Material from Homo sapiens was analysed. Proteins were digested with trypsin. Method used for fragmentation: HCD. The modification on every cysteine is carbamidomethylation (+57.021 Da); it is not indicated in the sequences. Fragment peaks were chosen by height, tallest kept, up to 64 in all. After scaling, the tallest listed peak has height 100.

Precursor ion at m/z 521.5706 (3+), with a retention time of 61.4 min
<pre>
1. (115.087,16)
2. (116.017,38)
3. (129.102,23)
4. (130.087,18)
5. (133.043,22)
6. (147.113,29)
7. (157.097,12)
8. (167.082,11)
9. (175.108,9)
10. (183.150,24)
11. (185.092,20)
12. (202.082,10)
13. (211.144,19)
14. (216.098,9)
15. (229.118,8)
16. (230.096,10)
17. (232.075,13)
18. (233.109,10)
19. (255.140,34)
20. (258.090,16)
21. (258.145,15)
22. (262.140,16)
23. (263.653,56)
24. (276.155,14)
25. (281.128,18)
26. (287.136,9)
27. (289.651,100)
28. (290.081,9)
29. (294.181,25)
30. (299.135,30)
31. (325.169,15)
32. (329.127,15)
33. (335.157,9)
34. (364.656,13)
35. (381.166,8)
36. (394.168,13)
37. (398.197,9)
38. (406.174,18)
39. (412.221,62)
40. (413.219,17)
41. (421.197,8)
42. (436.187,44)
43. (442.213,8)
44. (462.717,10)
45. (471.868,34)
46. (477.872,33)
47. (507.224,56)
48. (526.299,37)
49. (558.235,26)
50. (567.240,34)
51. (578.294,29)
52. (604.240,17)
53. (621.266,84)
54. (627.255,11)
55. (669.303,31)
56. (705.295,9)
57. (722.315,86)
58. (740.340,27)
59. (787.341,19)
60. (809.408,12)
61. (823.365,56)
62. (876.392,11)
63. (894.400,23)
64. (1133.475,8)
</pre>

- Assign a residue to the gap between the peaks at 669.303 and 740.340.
  The step is 71.037; alanine (A) has residue mass 71.037 and matches it.

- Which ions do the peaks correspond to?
  147.11 (y_1 +K); 276.16 (y_2 +E); 436.19 (y_3 +C); 507.22 (y_4 +A); 621.27 (y_5 +N); 722.32 (y_6 +T); 823.37 (y_7 +T); 894.40 (y_8 +A); 211.14 (b_2 +LP); 412.22 (b_4 +SN); 669.30 (b_6 +PC); 740.34 (b_7 +A); 129.10 (y_1-H2O); 130.09 (y_1-NH3); 258.15 (y_2-H2O); 604.24 (y_5-NH3); 705.30 (y_6-NH3); 876.39 (y_8-H2O); 1133.48 (y_10-H2O); 567.24 (y_10-H2O++); 183.15 (a_2); 157.10 (internal PS-CO); 167.08 (internal PS-H2O); 185.09 (internal PS); 202.08 (internal SN); 216.10 (internal TN); 230.10 (internal PC-CO); 232.08 (internal CA); 258.09 (internal PC); 287.14 (internal TNA); 290.08 (internal CE); 299.14 (internal PSN); 329.13 (internal PCA); 627.26 (internal PSNPCA); 133.04 (imm C(cam))

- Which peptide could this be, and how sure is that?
  #1 LPSNPCATTNACEK 0.98

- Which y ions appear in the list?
  y1, y2, y3, y4, y5, y6, y7 and y8.

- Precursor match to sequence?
  Theoretical m/z = 521.5694, thus error = +2.2 ppm.

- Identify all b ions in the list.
  b2, b4, b6 and b7.

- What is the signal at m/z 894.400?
  The annotation at m/z 894.400 is y_8, which stands for the last 8 residues (ATTNACEK), charge 1+.